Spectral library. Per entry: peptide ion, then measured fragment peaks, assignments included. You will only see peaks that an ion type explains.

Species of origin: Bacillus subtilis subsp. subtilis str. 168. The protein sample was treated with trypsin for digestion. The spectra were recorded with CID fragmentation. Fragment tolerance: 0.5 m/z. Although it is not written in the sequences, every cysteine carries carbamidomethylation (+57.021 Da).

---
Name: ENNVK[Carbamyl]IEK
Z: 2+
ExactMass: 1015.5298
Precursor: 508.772
MZ: [226.06,244.12,258.18,276.11,340.23,387.25,389.23,439.12,499.80,542.34,543.31,560.34,659.47,723.40,773.42,852.44]
relInt: [0.03,0.05,0.05,0.12,0.09,0.02,0.19,0.41,1.00,0.04,0.28,0.68,0.10,0.10,0.11,0.07]
annotation: ["b2-18","b2","y2-18","y2","b3-18","y6(2+)","y3","b4-18","precursor-18(2+)","y4-18","y4-17","y4","y5","b6-18","y6","b7-18"]
Assignment confidence: very likely, 90%

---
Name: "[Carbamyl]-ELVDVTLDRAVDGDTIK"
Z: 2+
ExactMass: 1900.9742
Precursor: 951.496
MZ: [361.31,487.93,515.35,533.34,534.32,648.48,682.38,702.08,747.54,795.47,865.74,974.66,975.68,1089.69,1155.85,1202.78,1237.75,1254.89,1255.87,1303.75,1352.84,1353.77,1369.84,1370.87,1517.93,1524.81,1525.90,1541.88,1624.88,1625.87,1642.94]
relInt: [0.16,0.11,0.07,1.00,0.14,0.14,0.07,0.91,0.11,0.07,0.30,0.45,0.07,0.11,0.07,0.07,0.24,0.16,0.08,0.15,0.85,0.26,0.81,0.33,0.10,0.25,0.09,0.08,0.08,0.14,0.08]
annotation: ["y3","y9(2+)","y5-18","y5","y5 13C","y6","b6-18","y13(2+)","y7","b7-18","y16(2+)","y9","y9 13C","y10","b10","y11","b11-17","b11","b11 13C","y12","b12-17","b12-17 13C","b12","b12 13C","y14","b14-17","b14-17 13C","b14","b15-18","b15-17","b15"]
Assignment confidence: very likely, 85%

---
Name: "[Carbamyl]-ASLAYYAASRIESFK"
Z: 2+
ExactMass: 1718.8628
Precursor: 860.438
MZ: [297.13,315.14,381.26,386.17,510.18,549.23,623.34,668.09,703.64,712.29,779.62,783.50,803.52,851.74,937.57,938.54,990.61,1008.51,1009.69,1097.54,1098.66,1154.67,1171.63,1172.61,1210.74,1211.75,1317.58,1334.74,1335.69,1339.72,1340.80,1405.76,1406.95,1426.69,1427.71,1573.89,1574.89]
relInt: [0.25,0.41,0.29,0.64,0.18,0.43,0.20,0.40,0.25,0.26,0.22,0.15,0.45,0.66,0.64,0.22,0.12,1.00,0.36,0.32,0.13,0.11,0.95,0.43,0.27,0.15,0.12,0.65,0.27,0.83,0.31,0.28,0.14,0.31,0.13,0.34,0.24]
annotation: ["b3-18","b3","y3","b4","y4","b5","y5","y11(2+)","y12(2+)","b6","y6","b7","y14(2+)","precursor-18(2+)","y8","y8 13C","y9-18","y9","y9 13C","b10","b10 13C","y10-17","y10","y10 13C","b11","b11 13C","y11-17","y11","y11 13C","b12","b12 13C","y12","y12 13C","b13","b13 13C","b14","b14 13C"]
Assignment confidence: very likely, 90%